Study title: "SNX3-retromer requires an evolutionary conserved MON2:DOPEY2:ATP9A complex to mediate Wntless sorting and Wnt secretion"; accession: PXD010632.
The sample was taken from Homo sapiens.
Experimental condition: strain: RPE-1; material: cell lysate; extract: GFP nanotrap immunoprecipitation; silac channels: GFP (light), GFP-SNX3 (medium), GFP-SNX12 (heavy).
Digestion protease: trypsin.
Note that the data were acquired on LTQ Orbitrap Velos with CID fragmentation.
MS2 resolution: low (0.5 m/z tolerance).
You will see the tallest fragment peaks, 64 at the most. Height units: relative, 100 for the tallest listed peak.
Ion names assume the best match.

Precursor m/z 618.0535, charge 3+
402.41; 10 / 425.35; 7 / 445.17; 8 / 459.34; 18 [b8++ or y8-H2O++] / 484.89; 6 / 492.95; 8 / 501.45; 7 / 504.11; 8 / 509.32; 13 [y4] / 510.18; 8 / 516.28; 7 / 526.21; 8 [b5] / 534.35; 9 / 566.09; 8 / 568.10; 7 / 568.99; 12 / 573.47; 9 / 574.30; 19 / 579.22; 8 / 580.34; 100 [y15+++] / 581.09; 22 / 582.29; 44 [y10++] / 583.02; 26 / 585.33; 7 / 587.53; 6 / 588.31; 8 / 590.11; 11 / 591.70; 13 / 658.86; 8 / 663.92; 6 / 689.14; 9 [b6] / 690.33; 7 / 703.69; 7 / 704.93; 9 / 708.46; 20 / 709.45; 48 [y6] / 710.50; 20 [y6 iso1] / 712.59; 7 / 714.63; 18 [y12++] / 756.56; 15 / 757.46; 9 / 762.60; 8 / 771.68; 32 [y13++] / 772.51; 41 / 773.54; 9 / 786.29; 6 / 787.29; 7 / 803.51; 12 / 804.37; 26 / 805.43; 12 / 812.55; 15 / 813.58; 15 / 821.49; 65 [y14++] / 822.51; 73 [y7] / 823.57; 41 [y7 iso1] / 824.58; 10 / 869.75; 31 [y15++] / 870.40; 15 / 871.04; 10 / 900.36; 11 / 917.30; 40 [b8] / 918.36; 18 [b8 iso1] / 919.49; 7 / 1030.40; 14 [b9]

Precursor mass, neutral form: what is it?
1851.139 Da, the result of (m/z minus 1.00728) times 3.

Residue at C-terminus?
Residue: lysine (K).

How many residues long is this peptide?
16 residues.

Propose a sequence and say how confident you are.
IPVDTYNNILTVLK(+4)LK(+4)
Match confidence: almost certain, 99%

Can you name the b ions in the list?
b5, b6, b8 and b9.